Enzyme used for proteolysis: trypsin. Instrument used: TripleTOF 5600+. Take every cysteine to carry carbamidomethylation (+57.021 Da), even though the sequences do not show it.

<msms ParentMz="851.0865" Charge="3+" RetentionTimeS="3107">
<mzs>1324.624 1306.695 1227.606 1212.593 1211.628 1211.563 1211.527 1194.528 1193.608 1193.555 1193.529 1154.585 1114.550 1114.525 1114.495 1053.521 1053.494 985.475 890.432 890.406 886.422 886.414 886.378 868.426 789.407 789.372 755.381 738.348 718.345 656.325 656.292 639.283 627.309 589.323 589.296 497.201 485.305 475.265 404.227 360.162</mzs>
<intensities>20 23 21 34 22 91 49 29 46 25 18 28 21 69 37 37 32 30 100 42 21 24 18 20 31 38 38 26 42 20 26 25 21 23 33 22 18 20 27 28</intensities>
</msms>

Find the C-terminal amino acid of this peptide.
R, arginine.

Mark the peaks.
404.23 → y4
475.27 → y5 +A
589.30 → y6 +N
718.35 → y7 +E
789.37 → y8 +A
890.43 → y9 +T
1053.49 → y10 +Y
1211.56 → y12 +GT
1324.62 → y13 +L
656.29 → b7
755.38 → b8 +V
886.41 → b9 +M
985.48 → b10 +V
1114.53 → b11 +E
1227.61 → b12 +L
1193.56 → y12-H2O
1194.53 → y12-NH3
497.20 → b5-NH3
639.28 → b7-NH3
738.35 → b8-NH3

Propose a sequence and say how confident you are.
QGEQAAAVMVELLGTYTAENASAAR
Confidence: very strong, 99%

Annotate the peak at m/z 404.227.
For m/z 404.227, the assignment is y4: the last 4 residues (SAAR), charge 1+.

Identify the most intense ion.
The identity of the m/z 890.432 peak is y9: the last 9 residues (TAENASAAR), charge 1+.

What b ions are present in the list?
b7, b8, b9, b10, b11 and b12.

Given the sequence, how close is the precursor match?
The deviation from the calculated m/z of 851.0867 is -0.3 ppm.